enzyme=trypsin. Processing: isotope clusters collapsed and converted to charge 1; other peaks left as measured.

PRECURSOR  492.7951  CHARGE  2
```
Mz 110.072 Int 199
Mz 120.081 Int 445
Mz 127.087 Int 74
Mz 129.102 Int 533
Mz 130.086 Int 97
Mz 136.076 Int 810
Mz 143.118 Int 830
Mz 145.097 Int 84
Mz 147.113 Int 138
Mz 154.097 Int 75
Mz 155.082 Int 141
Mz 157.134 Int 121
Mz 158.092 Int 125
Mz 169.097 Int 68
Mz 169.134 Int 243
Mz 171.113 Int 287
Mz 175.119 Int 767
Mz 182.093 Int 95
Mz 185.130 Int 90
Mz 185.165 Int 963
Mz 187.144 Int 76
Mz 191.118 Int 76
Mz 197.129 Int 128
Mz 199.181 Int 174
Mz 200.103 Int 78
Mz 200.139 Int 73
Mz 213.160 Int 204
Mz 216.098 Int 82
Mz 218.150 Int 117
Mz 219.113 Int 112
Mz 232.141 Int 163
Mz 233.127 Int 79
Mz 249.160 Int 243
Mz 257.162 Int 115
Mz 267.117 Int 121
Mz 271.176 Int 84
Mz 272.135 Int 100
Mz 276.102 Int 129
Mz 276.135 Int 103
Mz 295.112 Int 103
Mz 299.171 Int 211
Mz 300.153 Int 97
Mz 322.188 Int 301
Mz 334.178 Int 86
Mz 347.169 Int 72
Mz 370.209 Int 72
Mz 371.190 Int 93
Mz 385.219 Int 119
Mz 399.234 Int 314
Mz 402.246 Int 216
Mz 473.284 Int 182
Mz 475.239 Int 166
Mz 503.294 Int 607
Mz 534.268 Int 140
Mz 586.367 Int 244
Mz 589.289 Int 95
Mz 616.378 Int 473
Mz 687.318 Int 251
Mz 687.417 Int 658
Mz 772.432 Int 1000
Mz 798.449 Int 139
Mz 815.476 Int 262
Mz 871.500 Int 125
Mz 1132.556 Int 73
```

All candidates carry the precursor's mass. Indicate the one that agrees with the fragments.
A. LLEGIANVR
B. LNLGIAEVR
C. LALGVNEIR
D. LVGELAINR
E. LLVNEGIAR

D

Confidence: high
Fragment matches:
mz,ion
158.092,y1-NH3
175.119,y1
185.165,a2
213.160,b2
272.135,y2-NH3
299.171,int AIN
300.153,int GEL
371.190,int GELA
385.219,y3-NH3
402.246,y3
473.284,y4
586.367,y5
772.432,y7
871.500,y8